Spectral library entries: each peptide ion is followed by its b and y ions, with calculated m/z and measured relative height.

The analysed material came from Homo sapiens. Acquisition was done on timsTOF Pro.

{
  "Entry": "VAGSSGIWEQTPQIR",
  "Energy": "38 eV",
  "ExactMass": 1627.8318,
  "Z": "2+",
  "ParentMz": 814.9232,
  "peaks": [[513.3143, 82.1, "y(4)"], [572.3038, 40.5, "b(7)"], [614.3621, 100.0, "y(5)"], [742.4206, 38.1, "y(6)"], [758.3832, 52.4, "b(8)"], [871.4632, 40.5, "y(7)"], [1057.5425, 58.3, "y(8)"], [1458.7335, 21.4, "y(13)"]]
}

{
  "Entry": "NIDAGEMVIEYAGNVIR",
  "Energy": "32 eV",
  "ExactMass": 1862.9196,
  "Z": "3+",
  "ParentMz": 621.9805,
  "peaks": [[288.2030, 24.8, "y(2)"], [343.1612, 29.9, "b(3)"], [387.2714, 45.3, "y(3)"], [471.2198, 22.7, "b(5)"], [501.3144, 62.6, "y(4)"], [558.3358, 78.4, "y(5)"], [600.2624, 62.6, "b(6)"], [629.3729, 92.8, "y(6)"], [731.3029, 15.5, "b(7)"], [792.4363, 100.0, "y(7)"], [830.3713, 15.1, "b(8)"], [921.4789, 41.7, "y(8)"], [943.4553, 21.2, "b(9)"], [1034.5629, 22.3, "y(9)"], [1072.4979, 13.0, "b(10)"], [1133.6313, 23.0, "y(10)"]]
}

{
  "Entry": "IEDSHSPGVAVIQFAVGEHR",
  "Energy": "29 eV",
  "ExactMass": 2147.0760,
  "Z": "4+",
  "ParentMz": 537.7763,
  "peaks": [[312.1779, 78.3, "y(2)"], [358.1609, 52.8, "b(3)"], [408.2116, 41.5, "y(7)++"], [412.1827, 100.0, "b(8)++"], [498.2419, 71.7, "y(4)"], [597.3104, 34.9, "y(5)"], [663.3699, 64.2, "y(12)++"], [668.3475, 36.8, "y(6)"], [740.4070, 67.9, "y(14)++"], [815.4159, 90.6, "y(7)"], [823.3581, 42.5, "b(8)"], [943.4744, 41.5, "y(8)"], [993.4636, 67.9, "b(10)"], [1056.5585, 17.0, "y(9)"], [1092.5320, 45.3, "b(11)"]]
}

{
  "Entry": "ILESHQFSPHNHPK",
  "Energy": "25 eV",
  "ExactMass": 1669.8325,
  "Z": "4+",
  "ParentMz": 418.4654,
  "peaks": [[244.1656, 53.8, "y(2)"], [248.1373, 88.4, "y(4)++"], [365.1932, 72.1, "y(6)++"], [482.2434, 100.0, "y(8)++"], [495.2674, 6.1, "y(4)"], [632.3263, 34.7, "y(5)"], [658.3182, 83.0, "y(11)++"], [714.3444, 62.6, "b(12)++"], [722.8395, 66.7, "y(12)++"], [729.3791, 35.4, "y(6)"], [816.4111, 29.9, "y(7)"], [963.4796, 35.4, "y(8)"], [1091.5381, 24.5, "y(9)"]]
}

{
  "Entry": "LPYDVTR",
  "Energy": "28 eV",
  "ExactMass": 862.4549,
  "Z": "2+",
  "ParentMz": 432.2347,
  "peaks": [[276.1666, 31.2, "y(2)"], [375.2350, 47.4, "y(3)"], [489.2344, 28.1, "b(4)"], [490.2620, 37.2, "y(4)"], [653.3253, 100.0, "y(5)"], [750.3781, 71.9, "y(6)"]]
}

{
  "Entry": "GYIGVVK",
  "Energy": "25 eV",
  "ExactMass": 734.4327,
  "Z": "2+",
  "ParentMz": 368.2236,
  "peaks": [[221.0921, 53.5, "b(2)"], [246.1812, 32.3, "y(2)"], [334.1761, 35.9, "b(3)"], [345.2496, 23.5, "y(3)"], [391.1976, 56.2, "b(4)"], [402.2711, 100.0, "y(4)"], [490.2660, 18.4, "b(5)"], [515.3552, 75.6, "y(5)"]]
}

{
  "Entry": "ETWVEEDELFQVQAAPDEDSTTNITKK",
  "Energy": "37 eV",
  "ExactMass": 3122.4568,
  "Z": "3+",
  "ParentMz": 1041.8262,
  "peaks": [[376.2554, 57.0, "y(3)"], [417.1768, 42.3, "b(3)"], [504.2720, 16.7, "y(9)++"], [516.2453, 46.5, "b(4)"], [603.3824, 12.8, "y(5)"], [626.3068, 7.0, "y(11)++"], [645.2878, 44.6, "b(5)"], [674.8332, 100.0, "y(12)++"], [704.4301, 14.7, "y(6)"], [710.3517, 56.1, "y(13)++"], [745.8703, 26.0, "y(14)++"], [774.3304, 17.6, "b(6)"], [805.4778, 26.9, "y(7)"], [809.8996, 23.4, "y(15)++"], [859.4338, 22.4, "y(16)++"], [889.3574, 21.8, "b(7)"], [892.5098, 17.6, "y(8)"], [923.4631, 31.7, "y(17)++"], [996.9973, 30.8, "y(18)++"], [1007.5367, 17.3, "y(9)"], [1018.4000, 24.7, "b(8)"], [1053.5393, 21.2, "y(19)++"], [1118.0605, 43.6, "y(20)++"], [1131.4840, 13.8, "b(9)"], [1136.5793, 12.5, "y(10)"], [1175.5741, 11.9, "y(21)++"], [1240.0953, 17.0, "y(22)++"], [1278.5525, 16.7, "b(10)"], [1304.6167, 52.2, "y(23)++"], [1348.6591, 13.1, "y(12)"], [1354.1509, 16.7, "y(24)++"], [1419.6962, 24.0, "y(13)"], [1490.7333, 21.5, "y(14)"], [1505.6794, 2.9, "b(12)"]]
}